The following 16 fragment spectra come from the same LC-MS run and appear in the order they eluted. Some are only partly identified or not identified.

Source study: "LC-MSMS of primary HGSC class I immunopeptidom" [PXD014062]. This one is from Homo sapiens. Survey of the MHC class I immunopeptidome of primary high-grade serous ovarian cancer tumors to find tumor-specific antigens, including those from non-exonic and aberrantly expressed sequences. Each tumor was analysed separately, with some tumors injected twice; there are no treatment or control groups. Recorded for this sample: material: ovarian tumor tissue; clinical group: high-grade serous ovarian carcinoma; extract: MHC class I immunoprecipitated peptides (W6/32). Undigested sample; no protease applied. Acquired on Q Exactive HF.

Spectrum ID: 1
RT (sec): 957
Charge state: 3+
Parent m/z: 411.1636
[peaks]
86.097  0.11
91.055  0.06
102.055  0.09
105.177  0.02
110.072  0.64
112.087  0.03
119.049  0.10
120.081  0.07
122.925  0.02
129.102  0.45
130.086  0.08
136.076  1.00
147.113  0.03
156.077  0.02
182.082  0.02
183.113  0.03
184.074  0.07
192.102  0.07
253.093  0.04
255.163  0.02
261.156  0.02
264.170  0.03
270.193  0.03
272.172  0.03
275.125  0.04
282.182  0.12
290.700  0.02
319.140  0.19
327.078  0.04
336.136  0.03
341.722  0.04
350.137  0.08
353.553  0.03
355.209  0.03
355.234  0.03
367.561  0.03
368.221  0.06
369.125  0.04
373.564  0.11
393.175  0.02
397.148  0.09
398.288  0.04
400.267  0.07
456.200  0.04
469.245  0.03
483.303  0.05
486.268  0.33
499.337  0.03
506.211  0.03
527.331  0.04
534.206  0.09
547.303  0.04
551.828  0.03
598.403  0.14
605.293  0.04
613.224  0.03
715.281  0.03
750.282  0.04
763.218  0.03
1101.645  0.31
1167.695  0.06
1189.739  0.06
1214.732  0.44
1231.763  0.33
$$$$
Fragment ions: -
Sequence: none found
Observed mass: 1230.469 Da

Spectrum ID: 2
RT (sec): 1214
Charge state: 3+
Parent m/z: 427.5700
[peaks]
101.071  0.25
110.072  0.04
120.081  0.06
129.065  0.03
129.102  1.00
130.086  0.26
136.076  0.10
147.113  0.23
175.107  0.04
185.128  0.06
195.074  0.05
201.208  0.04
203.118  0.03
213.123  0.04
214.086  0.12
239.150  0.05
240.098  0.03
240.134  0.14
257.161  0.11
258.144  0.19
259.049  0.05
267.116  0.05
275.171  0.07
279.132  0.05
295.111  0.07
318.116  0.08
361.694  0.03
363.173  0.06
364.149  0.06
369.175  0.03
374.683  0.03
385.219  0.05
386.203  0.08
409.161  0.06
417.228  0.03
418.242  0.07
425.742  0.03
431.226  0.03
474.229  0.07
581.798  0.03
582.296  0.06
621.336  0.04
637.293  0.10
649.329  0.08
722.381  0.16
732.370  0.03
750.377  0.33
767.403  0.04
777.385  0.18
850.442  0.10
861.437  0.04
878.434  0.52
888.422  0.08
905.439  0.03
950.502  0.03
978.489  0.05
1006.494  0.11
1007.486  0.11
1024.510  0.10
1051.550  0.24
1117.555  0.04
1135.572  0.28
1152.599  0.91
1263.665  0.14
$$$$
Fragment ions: 129.102 is y1-H2O; 1152.599 is y9; 1135.572 is y9-NH3; 130.086 is y1-NH3; 101.071 is imm Q; 1051.550 is y8; 147.113 is y1; 258.144 is y2-NH3; 257.161 is y2-H2O; 136.076 is imm Y; 386.203 is y3-NH3; 474.229 is internal TTDR; 418.242 is y6^2; 275.171 is y2; 385.219 is y3-H2O; 213.123 is b2-NH3; 1117.555 is b9-NH3; 861.437 is b7-NH3; 950.502 is y7; 374.683 is b6-NH3^2; 431.226 is b7-NH3^2
Sequence: KTTDRYIQQK (0.99)
Calculated mass: 1279.6884 Da; Cleavages seen: 6 of 9; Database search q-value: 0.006; Observed mass: 1279.688 Da

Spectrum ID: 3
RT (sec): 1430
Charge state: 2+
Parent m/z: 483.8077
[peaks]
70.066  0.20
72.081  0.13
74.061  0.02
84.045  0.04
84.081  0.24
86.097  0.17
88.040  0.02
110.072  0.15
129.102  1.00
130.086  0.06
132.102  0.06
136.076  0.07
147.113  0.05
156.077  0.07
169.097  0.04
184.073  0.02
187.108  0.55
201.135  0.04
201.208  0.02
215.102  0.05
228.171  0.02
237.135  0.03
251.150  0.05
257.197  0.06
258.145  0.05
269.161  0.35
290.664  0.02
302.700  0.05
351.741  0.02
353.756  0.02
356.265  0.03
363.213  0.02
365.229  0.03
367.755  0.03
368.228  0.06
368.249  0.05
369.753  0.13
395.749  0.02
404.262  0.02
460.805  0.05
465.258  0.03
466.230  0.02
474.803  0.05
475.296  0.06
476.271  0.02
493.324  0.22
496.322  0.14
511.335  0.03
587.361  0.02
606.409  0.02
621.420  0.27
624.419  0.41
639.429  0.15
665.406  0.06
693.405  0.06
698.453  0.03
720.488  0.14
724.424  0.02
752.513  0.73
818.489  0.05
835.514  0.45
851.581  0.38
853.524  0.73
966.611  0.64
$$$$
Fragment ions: 752.513 is y6; 966.611 is precursor; 187.108 is a2; 835.514 is b7; 624.419 is y5; 851.581 is y7; 269.161 is y2; 84.081 is imm K-NH3; 493.324 is internal KKVH; 86.097 is imm L/I; 110.072 is imm H; 496.322 is y4; 72.081 is imm V; 132.102 is y1; 368.228 is y3; 257.197 is internal KK; 475.296 is precursor-NH3^2; 215.102 is b2; 474.803 is precursor-H2O^2; 368.249 is y6-NH3^2; 251.150 is y2-H2O; 818.489 is b7-NH3; 698.453 is b6; 365.229 is internal KVH; 356.265 is internal VKK; 237.135 is internal VH; 228.171 is internal VK; 88.040 is a1
Sequence: DVKKKVHL (0.99)
Calculated mass: 965.6022 Da; Cleavages seen: 7 of 7; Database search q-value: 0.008; Observed mass: 965.601 Da

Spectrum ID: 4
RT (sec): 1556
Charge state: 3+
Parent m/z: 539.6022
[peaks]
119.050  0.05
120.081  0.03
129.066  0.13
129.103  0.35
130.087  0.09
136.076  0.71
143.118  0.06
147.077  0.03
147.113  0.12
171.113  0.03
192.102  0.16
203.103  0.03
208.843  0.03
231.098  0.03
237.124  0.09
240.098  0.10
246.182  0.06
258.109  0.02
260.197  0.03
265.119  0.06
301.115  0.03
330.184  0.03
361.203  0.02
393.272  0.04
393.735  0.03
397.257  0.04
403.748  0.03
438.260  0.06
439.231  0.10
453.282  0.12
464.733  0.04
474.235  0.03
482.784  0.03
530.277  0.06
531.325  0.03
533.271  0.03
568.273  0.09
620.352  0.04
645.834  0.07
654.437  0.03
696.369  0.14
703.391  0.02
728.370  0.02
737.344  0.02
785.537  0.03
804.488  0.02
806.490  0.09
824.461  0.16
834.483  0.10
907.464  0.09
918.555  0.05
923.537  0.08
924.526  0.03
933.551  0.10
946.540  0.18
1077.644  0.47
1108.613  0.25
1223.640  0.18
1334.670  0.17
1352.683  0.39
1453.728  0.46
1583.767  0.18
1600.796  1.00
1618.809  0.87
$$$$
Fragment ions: -
Sequence: no confident match
Observed mass: 1615.785 Da

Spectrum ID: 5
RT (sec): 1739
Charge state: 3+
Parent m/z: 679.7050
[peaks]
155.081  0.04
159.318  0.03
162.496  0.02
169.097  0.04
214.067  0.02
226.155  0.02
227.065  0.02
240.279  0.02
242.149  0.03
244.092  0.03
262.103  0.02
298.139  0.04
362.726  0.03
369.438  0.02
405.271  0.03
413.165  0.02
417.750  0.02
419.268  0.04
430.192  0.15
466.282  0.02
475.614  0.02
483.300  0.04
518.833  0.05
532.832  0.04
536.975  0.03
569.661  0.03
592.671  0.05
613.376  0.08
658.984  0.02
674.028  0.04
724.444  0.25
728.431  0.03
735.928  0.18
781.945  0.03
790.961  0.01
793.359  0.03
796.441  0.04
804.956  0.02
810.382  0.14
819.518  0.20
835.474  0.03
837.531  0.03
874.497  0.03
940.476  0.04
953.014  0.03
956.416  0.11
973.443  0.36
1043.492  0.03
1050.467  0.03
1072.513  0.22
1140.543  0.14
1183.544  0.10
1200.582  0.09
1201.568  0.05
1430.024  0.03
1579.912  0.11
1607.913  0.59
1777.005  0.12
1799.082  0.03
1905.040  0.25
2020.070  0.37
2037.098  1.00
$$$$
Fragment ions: -
Sequence: no reliable match
Observed mass: 2036.093 Da

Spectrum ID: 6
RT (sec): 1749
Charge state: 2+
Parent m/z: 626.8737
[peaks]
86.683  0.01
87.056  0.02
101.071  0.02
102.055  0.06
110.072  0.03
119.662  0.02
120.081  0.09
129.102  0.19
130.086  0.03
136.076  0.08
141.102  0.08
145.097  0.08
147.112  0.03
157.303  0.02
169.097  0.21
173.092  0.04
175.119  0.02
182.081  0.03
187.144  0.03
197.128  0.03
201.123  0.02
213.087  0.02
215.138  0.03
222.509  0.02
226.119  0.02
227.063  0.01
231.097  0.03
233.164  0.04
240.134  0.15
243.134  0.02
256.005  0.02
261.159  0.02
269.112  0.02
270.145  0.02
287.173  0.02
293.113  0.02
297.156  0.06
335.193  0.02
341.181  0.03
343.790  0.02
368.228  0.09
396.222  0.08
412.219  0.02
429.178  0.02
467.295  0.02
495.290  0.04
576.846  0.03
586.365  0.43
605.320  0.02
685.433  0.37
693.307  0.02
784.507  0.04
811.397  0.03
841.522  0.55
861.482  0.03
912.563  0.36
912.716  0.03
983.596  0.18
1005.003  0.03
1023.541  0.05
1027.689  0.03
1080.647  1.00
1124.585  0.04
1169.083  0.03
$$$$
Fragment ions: 1080.647 is y11; 841.522 is y8; 586.365 is y5; 685.433 is y6; 912.563 is y9; 169.097 is internal AP; 129.102 is y1-H2O; 983.596 is y10; 240.134 is internal APA; 141.102 is internal AP-CO; 145.097 is a2; 396.222 is internal PAAGV; 297.156 is internal PAAG; 784.507 is y7; 173.092 is b2; 495.290 is internal PAAGVV; 197.128 is internal VP; 147.112 is y1; 130.086 is y1-NH3; 341.181 is b4; 412.219 is b5; 270.145 is b3
Sequence: TAPAAGVVPSRVK (0.99)
Calculated mass: 1251.7299 Da; Cleavages seen: 8 of 12; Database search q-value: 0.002; Observed mass: 1251.733 Da

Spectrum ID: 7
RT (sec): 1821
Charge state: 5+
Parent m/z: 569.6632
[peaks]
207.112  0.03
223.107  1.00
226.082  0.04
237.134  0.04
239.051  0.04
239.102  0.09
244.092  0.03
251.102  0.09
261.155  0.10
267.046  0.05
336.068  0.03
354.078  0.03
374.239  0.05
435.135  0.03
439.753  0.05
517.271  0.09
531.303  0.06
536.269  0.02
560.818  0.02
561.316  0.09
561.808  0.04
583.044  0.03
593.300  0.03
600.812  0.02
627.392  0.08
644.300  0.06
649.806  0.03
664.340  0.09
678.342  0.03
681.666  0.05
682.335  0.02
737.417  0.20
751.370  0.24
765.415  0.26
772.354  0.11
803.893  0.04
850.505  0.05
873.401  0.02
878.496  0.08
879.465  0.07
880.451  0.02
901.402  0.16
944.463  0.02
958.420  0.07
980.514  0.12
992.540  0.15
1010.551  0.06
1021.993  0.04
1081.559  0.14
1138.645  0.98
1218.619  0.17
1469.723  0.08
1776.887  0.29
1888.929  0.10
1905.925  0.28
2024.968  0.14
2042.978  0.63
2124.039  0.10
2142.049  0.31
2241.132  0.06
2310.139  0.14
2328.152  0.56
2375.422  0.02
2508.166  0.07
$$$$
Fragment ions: -
Sequence: no reliable match
Observed mass: 2843.280 Da

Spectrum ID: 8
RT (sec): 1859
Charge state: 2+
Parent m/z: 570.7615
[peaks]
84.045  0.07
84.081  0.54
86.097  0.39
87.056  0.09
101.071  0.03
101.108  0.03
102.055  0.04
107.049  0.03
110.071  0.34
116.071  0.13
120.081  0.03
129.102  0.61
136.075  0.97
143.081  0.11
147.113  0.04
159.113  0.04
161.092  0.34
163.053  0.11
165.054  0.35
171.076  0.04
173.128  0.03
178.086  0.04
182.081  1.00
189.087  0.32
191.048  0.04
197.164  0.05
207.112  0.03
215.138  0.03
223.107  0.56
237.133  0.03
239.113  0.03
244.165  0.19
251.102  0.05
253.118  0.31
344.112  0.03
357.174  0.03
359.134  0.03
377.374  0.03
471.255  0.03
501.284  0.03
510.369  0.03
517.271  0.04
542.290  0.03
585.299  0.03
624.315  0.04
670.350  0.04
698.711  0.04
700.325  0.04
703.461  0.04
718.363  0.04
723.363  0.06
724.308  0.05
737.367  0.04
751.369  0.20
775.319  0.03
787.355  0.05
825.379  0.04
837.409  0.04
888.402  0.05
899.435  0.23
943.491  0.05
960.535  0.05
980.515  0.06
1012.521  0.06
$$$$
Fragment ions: 182.081 is y1; 136.075 is imm Y; 84.081 is imm K-NH3; 86.097 is imm L/I; 161.092 is a2; 189.087 is b2; 253.118 is y2; 87.056 is imm N; 723.363 is y7; 888.402 is b9; 171.076 is b2-H2O; 837.409 is y8; 775.319 is b8; 101.108 is imm K; 357.174 is internal DGLA
Sequence: TSDNGKDGLAY (0.90)
Calculated mass: 1139.5095 Da; Cleavages seen: 6 of 10; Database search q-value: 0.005; Observed mass: 1139.508 Da

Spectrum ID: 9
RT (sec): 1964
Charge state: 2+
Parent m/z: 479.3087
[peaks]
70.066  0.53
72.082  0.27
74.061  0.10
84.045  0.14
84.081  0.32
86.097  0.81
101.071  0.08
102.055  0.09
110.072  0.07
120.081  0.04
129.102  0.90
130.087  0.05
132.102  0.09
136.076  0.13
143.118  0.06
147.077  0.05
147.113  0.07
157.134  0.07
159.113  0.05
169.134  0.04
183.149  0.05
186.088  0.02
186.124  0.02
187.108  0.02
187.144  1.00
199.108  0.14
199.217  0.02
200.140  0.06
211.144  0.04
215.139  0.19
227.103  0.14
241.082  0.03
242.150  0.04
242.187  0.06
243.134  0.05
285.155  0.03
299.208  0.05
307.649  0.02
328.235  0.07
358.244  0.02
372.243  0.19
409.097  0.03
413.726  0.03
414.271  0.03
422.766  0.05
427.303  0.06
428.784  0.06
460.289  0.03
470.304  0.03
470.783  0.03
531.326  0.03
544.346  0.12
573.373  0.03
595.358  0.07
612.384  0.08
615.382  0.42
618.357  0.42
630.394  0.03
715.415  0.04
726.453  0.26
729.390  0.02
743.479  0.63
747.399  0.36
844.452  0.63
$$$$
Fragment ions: 187.144 is a2; 129.102 is y1-H2O; 86.097 is imm L/I; 743.479 is y7; 70.066 is imm P; 615.382 is y6; 84.081 is imm K-NH3; 726.453 is y7-NH3; 372.243 is y7^2; 215.139 is b2; 199.108 is internal TP; 544.346 is y5; 74.061 is a1; 328.235 is y3-H2O; 147.113 is y1; 200.140 is y2-H2O; 242.187 is internal IK; 428.784 is y8^2; 130.087 is y1-NH3; 470.304 is precursor-H2O^2; 414.271 is b4
Sequence: TIKATPKAK (0.85) / TLKAKVGQL (0.05)
Calculated mass: 956.6019 Da; Cleavages seen: 5 of 8; Observed mass: 956.603 Da

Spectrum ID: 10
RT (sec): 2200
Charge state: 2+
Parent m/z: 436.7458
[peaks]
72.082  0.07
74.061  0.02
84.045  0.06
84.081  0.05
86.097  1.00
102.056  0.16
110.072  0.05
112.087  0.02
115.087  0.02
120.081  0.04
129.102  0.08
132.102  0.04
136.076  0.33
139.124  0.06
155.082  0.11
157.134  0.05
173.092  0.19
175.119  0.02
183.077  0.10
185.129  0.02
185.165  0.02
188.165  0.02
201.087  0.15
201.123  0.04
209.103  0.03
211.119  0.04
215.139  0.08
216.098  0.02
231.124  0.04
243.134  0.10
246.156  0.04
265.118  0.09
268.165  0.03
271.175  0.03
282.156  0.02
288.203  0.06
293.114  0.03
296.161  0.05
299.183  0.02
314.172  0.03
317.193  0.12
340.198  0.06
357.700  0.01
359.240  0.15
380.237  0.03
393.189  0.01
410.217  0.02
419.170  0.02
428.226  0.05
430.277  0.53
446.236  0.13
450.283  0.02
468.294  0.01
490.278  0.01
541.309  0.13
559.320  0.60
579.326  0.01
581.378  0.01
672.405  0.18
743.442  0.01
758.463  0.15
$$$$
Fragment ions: 86.097 is imm L/I; 559.320 is y5; 430.277 is y4; 173.092 is a2; 672.405 is y6; 102.056 is a1; 359.240 is y3; 201.087 is b2; 541.309 is y5-H2O; 183.077 is b2-H2O; 243.134 is internal LE; 215.139 is internal LE-CO; 288.203 is y2; 84.045 is imm E-H2O; 428.226 is internal EAAR; 296.161 is b3-H2O; 157.134 is internal AL-CO; 132.102 is y1; 271.175 is y2-NH3; 314.172 is b3; 185.129 is internal AL; 299.183 is internal AAR; 112.087 is imm R-NH3; 743.442 is y7
Sequence: EALEAARI (0.98)
Calculated mass: 871.4763 Da; Cleavages seen: 7 of 7; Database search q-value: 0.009; Observed mass: 871.477 Da

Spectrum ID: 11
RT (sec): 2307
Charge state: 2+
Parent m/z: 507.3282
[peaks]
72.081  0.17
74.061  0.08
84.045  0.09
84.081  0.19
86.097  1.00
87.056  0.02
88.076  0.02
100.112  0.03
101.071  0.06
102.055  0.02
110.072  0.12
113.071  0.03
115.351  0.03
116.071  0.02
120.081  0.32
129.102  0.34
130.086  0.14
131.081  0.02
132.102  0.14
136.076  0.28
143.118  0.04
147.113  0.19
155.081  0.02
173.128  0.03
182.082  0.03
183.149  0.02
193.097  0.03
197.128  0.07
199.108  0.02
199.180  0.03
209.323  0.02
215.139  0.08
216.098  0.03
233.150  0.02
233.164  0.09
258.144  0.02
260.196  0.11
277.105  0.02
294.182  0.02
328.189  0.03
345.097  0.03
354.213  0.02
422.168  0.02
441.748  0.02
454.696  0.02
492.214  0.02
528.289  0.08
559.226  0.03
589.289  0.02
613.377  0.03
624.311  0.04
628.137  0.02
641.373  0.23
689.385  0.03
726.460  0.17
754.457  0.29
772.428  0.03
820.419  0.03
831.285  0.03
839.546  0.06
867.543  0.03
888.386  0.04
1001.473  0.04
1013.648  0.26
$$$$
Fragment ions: -
Sequence: unassigned
Observed mass: 1012.642 Da

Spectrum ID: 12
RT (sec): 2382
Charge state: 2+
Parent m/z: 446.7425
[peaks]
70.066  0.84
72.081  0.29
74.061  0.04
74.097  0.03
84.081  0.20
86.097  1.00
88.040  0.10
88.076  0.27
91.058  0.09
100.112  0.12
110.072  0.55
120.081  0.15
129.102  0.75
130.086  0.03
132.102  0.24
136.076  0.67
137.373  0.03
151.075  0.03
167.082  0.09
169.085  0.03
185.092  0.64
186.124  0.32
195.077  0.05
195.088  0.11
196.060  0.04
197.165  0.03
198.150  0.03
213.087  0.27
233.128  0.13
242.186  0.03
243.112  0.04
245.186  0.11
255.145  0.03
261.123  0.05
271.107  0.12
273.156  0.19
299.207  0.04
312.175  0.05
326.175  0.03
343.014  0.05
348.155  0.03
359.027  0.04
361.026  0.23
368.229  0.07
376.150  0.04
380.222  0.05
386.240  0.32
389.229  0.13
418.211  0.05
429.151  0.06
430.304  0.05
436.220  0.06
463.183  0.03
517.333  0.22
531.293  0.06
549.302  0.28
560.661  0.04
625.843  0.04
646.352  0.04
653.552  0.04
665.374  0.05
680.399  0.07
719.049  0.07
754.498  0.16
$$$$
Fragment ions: 86.097 is imm L/I; 70.066 is imm P; 136.076 is imm Y; 185.092 is a2; 186.124 is internal GK; 386.240 is internal SGKL; 213.087 is b2; 132.102 is y1; 517.333 is y5; 84.081 is imm K-NH3; 273.156 is internal SGK; 233.128 is internal PY-CO; 389.229 is y7^2; 245.186 is y2; 88.040 is a1; 680.399 is y6; 436.220 is internal YSGK; 261.123 is internal PY; 195.077 is b2-H2O; 380.222 is y7-H2O^2; 430.304 is y4; 299.207 is internal GKL; 646.352 is internal PYSGKL; 376.150 is b3; 255.145 is internal SGK-H2O; 463.183 is b4; 348.155 is a3; 242.186 is internal KL
Sequence: DPYSGKLI (0.90)
Calculated mass: 891.4702 Da; Cleavages seen: 6 of 7; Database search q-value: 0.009; Observed mass: 891.470 Da

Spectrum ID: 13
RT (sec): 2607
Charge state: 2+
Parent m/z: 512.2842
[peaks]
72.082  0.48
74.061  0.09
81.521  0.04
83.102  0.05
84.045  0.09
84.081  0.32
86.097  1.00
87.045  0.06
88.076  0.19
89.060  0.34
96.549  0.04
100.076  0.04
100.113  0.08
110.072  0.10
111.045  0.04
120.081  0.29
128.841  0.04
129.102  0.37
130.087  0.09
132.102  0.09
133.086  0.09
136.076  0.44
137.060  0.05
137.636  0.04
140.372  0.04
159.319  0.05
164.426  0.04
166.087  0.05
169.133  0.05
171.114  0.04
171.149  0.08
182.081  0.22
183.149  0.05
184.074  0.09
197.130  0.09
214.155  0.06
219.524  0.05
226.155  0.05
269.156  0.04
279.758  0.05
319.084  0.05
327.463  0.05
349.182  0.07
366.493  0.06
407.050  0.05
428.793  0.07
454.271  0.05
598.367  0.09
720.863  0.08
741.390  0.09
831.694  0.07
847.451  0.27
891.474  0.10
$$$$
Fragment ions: -
Sequence: none found
Observed mass: 1022.554 Da

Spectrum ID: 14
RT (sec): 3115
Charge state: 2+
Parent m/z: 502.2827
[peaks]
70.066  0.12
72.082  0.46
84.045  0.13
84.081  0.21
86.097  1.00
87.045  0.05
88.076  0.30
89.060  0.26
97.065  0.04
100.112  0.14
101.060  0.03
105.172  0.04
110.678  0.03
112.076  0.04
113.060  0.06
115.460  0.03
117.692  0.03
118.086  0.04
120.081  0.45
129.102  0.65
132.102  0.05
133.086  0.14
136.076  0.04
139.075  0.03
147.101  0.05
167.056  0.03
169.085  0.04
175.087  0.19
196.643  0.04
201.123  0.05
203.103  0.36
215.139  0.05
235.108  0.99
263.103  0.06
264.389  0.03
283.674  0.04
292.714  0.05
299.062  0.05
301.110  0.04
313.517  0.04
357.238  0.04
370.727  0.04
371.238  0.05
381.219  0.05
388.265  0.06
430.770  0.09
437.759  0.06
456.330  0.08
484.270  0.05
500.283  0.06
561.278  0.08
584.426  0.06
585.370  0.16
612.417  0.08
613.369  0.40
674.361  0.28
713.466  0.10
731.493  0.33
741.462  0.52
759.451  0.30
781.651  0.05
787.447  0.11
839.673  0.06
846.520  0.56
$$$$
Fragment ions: -
Sequence: not identified
Observed mass: 1002.551 Da

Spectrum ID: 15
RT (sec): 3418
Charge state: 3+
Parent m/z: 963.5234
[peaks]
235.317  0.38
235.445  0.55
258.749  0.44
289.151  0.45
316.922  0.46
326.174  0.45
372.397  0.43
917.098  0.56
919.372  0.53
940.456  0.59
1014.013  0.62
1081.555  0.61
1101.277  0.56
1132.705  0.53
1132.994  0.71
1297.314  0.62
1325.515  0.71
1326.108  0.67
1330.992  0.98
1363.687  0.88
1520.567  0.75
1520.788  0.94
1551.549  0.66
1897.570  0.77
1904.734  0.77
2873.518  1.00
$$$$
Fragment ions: -
Sequence: unknown
Observed mass: 2887.548 Da

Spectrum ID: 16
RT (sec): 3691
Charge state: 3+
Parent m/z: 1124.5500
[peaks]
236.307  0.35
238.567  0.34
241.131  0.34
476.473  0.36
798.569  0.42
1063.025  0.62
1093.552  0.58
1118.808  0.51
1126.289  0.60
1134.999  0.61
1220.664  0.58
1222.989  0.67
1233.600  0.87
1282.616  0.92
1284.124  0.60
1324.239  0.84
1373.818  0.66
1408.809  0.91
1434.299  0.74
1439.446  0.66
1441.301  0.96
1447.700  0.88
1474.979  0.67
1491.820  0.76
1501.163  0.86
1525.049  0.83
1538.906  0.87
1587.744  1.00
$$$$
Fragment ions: -
Sequence: none found
Observed mass: 3370.628 Da